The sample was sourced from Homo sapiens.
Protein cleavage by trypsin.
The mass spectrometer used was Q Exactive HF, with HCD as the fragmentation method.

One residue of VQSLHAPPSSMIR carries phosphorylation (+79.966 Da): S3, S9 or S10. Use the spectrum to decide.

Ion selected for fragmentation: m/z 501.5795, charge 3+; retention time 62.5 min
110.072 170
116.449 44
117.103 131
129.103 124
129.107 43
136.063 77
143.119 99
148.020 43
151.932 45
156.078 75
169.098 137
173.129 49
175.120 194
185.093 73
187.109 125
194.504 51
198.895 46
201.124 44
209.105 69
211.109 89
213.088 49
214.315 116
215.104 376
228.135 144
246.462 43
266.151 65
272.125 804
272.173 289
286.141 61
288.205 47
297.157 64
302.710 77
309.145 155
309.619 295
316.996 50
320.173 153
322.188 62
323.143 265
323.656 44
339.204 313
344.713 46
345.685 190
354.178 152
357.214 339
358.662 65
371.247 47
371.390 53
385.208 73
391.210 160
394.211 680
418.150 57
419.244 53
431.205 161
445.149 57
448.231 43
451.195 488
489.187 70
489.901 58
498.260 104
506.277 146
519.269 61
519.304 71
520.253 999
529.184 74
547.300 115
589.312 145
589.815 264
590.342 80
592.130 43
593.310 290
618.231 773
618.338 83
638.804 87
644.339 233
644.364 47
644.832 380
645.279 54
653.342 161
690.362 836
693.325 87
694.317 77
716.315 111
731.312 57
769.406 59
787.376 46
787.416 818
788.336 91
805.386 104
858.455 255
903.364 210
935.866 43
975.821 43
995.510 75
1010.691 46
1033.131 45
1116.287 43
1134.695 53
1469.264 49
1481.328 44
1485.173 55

There is a fit between y7++ at 394.211, y6 at 690.362 and y7 at 787.416 and S3, and none between y7++ at 394.211, y6 at 690.362 and y7 at 787.416 and S9. What is seen for y7++ at 394.211, y6 at 690.362 and y7 at 787.416 fits S3 and does not fit S10. Site assignment: S3 (VQS(ph)LHAPPSSMIR).

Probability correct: 0.99
Peak labels:
175.120 y1
288.205 y2
419.244 y3
506.277 y4
593.310 y5
297.157 y5++
690.362 y6
345.685 y6++
787.416 y7
394.211 y7++
858.455 y8
995.510 y9
498.260 y9++
228.135 b2
645.279 b5
323.143 b5++
716.315 b6
358.662 b6++
769.406 y7-H2O
385.208 y7-H2O++
589.312 y11-H3PO4++
653.342 y12-H3PO4++
693.325 y12-H2O++
211.109 b2-NH3
547.300 b5-H3PO4
618.338 b6-H3PO4
266.151 int. APP
272.125 int. PSS
322.188 int. LHA
418.150 int. S(ph)LH
489.187 int. S(ph)LHA
110.072 imm H